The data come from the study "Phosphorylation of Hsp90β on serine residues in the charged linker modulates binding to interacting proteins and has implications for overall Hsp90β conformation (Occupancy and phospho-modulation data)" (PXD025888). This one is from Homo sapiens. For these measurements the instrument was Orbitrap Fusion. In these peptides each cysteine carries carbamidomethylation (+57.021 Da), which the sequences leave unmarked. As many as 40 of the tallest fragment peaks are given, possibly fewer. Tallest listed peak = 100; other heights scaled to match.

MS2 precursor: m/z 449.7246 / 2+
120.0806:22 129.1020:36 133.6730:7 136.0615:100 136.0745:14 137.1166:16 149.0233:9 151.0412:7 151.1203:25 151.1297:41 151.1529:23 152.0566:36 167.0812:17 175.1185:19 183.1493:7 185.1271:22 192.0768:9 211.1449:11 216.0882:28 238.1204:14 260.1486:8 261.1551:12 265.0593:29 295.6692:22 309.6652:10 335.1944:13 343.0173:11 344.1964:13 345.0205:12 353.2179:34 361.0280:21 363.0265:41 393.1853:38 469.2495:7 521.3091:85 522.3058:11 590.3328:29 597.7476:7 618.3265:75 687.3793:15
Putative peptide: LPS[Phospho]PAPAR[Label:13C(6)15N(4)] 0.99
Mods: phosphorylation on S3 and a heavy SILAC label on R8; Chemical formula: C30[13C]6H62N7[15N]4O13P; Explained intensity: 31%; Source protein: MICAL-like protein 2 (MICALL2, Q8IY33); Organism: Homo sapiens; Order not fixed by the main ion series: P4-A5, P6-A7
Fragment assignments:
y5: 521.31
y7^2+: 393.19
y3: 353.22
y6-H3PO4: 590.33
y6-H3PO4^2+: 295.67
y1: 185.13
y7-H3PO4: 687.38
y7-H3PO4^2+: 344.20
y5^2+: 261.16
b2: 211.14
y5 M+1: 522.31
a2: 183.15